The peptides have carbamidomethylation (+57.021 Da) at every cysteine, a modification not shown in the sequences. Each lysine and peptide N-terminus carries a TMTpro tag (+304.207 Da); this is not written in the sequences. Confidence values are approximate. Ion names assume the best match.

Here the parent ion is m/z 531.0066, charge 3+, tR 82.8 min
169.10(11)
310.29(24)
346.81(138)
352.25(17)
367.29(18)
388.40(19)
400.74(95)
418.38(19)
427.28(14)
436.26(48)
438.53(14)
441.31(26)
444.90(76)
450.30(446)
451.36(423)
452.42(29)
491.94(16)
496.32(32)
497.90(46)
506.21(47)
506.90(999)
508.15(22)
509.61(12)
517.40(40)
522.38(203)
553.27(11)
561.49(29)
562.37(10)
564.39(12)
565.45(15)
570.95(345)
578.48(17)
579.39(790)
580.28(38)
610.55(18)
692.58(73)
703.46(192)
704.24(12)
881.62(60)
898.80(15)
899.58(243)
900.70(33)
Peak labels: 451.36 is y1, 522.38 is y2, 579.39 is y3, 692.58 is y4, 346.81 is y4(2+), 444.90 is y6(2+), 517.40 is b2, 703.46 is b4, 400.74 is b5(2+), 899.58 is b6, 450.30 is b6(2+), 506.90 is b7(2+), 570.95 is b9(2+), 561.49 is y3-H2O, 881.62 is b6-H2O, 441.31 is b6-H2O(2+), 497.90 is b7-H2O(2+), 452.42 is y1 13C, 562.37 is y3-H2O 13C, 580.28 is y3 13C, 900.70 is b6 13C
Leading candidate: LVGEPVLGAK 99%
Mods: only the fixed ones
Molecular formula: C61[13C]14H129N13[15N]4O19
Monoisotopic mass: 1590.0002 Da
Mass error: -1.4 ppm

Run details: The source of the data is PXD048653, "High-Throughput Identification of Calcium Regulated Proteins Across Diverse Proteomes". Sample source (organism): Homo sapiens. Sample conditions: strain: HEK293T; material: cell lysate, soluble fraction after heating; treatment: thermal gradient 42-62 °C (PISA); fraction: 2. The digesting enzyme was trypsin. Instrument and fragmentation method: Orbitrap Eclipse, CID. The fragment scans are low resolution (about ±0.5 m/z).